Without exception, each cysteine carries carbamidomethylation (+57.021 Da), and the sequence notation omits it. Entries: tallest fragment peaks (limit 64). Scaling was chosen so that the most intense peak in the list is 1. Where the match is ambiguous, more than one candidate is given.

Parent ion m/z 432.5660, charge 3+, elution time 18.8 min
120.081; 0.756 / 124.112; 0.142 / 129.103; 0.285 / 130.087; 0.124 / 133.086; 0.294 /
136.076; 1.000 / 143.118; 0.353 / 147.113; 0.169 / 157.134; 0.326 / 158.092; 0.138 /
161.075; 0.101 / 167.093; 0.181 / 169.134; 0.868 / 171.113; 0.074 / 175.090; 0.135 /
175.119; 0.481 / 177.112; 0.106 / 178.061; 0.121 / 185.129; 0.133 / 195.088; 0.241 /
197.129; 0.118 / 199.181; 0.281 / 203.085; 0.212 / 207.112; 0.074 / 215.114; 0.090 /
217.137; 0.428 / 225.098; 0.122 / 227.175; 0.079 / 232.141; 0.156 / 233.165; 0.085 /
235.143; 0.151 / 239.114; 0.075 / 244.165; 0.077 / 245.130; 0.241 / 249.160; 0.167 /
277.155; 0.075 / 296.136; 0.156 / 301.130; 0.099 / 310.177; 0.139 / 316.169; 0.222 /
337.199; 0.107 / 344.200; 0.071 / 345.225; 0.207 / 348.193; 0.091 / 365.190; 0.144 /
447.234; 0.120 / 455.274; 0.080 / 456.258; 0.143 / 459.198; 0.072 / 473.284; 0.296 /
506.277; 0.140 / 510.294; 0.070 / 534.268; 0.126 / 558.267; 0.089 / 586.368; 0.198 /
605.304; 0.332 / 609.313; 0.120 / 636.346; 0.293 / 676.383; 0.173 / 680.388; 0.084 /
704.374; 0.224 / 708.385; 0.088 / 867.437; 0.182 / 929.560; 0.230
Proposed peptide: LMALYVASHYK
Assignment confidence: 99%
Molecular formula: C61H94N14O15S | Calculated mass: 1294.6744 Da | Precursor error: +1.4 ppm | Intensity explained: 31% | Backbone bonds with an ion: 9 of 10 | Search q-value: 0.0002 | Source protein: RNA cytidine acetyltransferase (NAT10, Q9H0A0) | Protein positions: 529-539
Marked peaks: 147.11 -> y1 +K, 310.18 -> y2 +Y, 447.23 -> y3 +H, 534.27 -> y4 +S, 605.30 -> y5 +A, 704.37 -> y6 +V, 867.44 -> y7 +Y, 245.13 -> b2 +LM, 316.17 -> b3 +A, 129.10 -> y1-H2O, 130.09 -> y1-NH3, 217.14 -> a2, 296.14 -> internal ASH, 348.19 -> internal ALY, 459.20 -> internal ASHY, 136.08 -> immonium Y
Looks chimeric with: AVGHPFVIQLGR [z=3] - 171.11 -> b2, 175.12 -> y1, 232.14 -> y2, 345.23 -> y3, 365.19 -> b4, 473.28 -> y4, 586.37 -> y5, 609.31 -> b6, 708.39 -> b7, 929.56 -> y8

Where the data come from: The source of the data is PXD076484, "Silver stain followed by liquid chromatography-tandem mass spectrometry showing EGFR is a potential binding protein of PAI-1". Material from Homo sapiens was analysed. Recorded for this sample: strain: Panc-1; material: pancreatic ductal adenocarcinoma cells; treatment: pull-down with bait Flag-PAI-1; extract: anti-Flag immunoprecipitate. The proteins had been digested by trypsin. Mass spectrometer: Q Exactive Plus. Fragmentation method: HCD.